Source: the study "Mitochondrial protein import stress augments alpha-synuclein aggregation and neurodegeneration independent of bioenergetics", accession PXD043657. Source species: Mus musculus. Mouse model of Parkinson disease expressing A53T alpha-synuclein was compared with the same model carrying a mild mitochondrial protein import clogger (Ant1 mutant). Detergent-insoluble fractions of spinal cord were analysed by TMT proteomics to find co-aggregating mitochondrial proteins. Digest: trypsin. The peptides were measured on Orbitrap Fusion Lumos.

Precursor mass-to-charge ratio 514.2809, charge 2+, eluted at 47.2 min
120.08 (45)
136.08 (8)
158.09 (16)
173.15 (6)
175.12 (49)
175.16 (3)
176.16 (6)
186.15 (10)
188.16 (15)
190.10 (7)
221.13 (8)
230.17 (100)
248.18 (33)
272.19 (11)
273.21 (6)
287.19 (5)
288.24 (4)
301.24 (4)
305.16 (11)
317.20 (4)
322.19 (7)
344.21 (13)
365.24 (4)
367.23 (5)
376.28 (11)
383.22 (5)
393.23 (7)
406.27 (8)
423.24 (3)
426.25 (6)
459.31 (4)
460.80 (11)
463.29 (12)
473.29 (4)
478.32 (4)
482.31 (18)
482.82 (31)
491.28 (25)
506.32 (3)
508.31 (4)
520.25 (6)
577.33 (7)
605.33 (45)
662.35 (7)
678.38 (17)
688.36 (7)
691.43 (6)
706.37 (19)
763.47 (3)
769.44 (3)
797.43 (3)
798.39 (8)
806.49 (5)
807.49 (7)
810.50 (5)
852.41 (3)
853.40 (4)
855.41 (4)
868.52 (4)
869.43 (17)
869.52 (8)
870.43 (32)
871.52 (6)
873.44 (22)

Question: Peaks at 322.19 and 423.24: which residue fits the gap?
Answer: The distance between the peaks is 101.05, which fits the residue mass of threonine (T), 101.05.

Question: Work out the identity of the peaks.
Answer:
y1: 175.12
y2: 322.19
y3: 423.24
b1: 287.19
b2: 344.21
b3: 491.28
b4: 605.33
b5: 706.37
y1-NH3: 158.09
y2-NH3: 305.16
y4-NH3: 520.25
b5-H2O: 688.36
a3: 463.29
a4: 577.33
a5: 678.38
immonium F: 120.08
intact tag: 230.17

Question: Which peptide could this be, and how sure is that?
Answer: [TMT6plex]-GGFNTFR (confidence 99%)

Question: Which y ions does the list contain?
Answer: y1, y2 and y3.

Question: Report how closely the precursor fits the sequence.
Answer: Calc. m/z 514.2798, error +2.2 ppm.

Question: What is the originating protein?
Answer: Probable ATP-dependent RNA helicase DDX5 (Ddx5, Q61656), residues 503 to 509.

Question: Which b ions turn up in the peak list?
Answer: b1, b2, b3, b4 and b5.